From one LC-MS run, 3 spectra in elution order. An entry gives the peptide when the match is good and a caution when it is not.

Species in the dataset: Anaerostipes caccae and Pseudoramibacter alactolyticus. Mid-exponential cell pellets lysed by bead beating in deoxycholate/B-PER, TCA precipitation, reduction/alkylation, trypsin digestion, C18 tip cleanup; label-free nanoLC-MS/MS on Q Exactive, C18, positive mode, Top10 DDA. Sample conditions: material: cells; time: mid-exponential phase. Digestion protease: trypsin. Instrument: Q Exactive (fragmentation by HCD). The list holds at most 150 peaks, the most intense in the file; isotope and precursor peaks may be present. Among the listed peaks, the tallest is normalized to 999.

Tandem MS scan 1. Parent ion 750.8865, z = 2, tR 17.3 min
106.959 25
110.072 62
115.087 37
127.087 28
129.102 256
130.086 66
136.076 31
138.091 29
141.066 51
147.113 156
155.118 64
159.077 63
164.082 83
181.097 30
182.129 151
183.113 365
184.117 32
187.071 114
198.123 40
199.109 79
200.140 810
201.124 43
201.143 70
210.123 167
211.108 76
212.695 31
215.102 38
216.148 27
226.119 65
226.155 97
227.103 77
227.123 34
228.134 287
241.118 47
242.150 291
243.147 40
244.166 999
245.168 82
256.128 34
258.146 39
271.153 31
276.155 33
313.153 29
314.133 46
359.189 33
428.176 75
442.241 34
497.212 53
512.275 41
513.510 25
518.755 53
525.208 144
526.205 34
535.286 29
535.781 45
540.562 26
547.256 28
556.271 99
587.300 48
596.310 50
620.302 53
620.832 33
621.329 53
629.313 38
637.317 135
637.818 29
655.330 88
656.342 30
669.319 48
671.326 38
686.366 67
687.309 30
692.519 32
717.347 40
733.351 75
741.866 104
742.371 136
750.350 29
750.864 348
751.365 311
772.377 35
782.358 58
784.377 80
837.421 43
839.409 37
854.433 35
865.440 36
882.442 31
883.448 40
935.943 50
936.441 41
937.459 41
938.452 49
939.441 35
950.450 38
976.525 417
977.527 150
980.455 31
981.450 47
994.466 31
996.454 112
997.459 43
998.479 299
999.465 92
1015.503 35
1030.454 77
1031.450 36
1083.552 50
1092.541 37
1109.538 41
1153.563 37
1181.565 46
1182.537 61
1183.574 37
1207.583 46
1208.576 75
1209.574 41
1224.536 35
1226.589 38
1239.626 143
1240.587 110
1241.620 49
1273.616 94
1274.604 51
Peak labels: nothing assigned
Call: not identified

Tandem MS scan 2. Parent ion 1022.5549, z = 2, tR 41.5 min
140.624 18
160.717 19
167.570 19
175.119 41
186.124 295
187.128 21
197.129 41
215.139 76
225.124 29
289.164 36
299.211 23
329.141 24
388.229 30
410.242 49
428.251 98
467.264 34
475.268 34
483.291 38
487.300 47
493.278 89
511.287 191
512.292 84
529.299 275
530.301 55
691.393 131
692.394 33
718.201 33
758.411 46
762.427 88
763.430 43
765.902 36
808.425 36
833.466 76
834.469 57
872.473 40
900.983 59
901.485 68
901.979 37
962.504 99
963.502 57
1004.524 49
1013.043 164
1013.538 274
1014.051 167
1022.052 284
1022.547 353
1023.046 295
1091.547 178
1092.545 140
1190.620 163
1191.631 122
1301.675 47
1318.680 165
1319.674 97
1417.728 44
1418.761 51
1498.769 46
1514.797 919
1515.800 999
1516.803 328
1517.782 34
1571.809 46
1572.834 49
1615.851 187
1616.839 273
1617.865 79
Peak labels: nothing assigned
Call: no reliable match

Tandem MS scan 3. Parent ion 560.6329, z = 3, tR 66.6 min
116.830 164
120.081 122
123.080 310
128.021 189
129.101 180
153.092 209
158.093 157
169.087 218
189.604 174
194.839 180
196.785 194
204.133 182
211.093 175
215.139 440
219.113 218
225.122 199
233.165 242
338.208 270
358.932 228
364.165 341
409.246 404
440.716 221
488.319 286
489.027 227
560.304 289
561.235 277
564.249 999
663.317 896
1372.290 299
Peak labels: nothing assigned
Call: not identified